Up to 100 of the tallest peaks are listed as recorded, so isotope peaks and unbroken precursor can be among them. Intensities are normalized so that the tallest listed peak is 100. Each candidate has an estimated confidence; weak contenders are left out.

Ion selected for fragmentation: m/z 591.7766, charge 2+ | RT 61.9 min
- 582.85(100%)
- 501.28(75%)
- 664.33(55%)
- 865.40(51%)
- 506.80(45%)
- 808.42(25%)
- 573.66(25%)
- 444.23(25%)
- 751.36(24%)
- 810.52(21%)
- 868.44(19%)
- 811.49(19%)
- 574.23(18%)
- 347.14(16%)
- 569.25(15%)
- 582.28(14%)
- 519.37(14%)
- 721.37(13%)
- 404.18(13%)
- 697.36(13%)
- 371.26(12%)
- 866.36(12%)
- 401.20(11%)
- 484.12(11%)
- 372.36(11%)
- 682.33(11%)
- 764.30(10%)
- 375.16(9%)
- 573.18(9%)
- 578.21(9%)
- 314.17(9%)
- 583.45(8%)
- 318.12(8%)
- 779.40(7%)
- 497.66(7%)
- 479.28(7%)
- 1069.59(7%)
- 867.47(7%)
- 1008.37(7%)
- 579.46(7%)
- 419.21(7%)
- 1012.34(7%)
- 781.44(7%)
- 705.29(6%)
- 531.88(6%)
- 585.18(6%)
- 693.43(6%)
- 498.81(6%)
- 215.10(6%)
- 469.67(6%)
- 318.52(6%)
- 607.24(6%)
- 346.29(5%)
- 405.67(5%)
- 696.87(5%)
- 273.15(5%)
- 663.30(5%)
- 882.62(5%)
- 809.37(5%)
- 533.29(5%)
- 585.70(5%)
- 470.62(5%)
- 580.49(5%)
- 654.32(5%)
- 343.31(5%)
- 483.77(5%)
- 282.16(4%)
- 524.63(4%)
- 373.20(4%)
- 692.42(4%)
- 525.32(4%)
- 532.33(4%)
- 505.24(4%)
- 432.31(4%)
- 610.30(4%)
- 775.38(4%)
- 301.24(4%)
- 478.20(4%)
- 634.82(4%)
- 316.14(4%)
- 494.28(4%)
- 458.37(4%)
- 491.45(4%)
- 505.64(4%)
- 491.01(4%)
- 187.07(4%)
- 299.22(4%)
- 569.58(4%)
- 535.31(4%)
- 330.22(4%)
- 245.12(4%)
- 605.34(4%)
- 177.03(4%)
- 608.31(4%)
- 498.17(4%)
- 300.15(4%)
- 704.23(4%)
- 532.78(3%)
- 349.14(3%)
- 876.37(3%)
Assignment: LGFGGSYGPGDR (secure)
Chemical formula: C52H75N15O17
Theoretical neutral mass: 1181.5465 Da
Share of listed intensity explained: 50%
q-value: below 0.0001
Observed mass: 1181.539 Da
Stretches of unproven order: G10-D11
Assignments: 273.15 = y2-NH3, 318.12 = b3, 347.14 = y3, 375.16 = b4, 404.18 = a5, 432.31 = b5, 444.23 = y4, 501.28 = y5, 506.80 = y10++, 519.37 = b6, 582.85 = parent-H2O++, 664.33 = y6, 682.33 = b7, 721.37 = b8-H2O, 751.36 = y7, 808.42 = y8, 809.37 = y8 13C, 865.40 = y9, 866.36 = y9 13C, 1008.37 = b11, 1069.59 = y11

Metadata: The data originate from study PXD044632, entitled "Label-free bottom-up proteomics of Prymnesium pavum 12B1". Source organism: Prymnesium parvum. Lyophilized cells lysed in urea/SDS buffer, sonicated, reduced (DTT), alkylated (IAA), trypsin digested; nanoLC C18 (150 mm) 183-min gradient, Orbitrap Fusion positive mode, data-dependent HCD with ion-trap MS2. Sample details: strain: 12B1; material: lyophilized cell pellet; extract: tryptic peptides (urea/SDS lysate). Proteins were subjected to digestion with trypsin. Run on Orbitrap Fusion, fragmented with CID. Fragment tolerance: 0.5 m/z.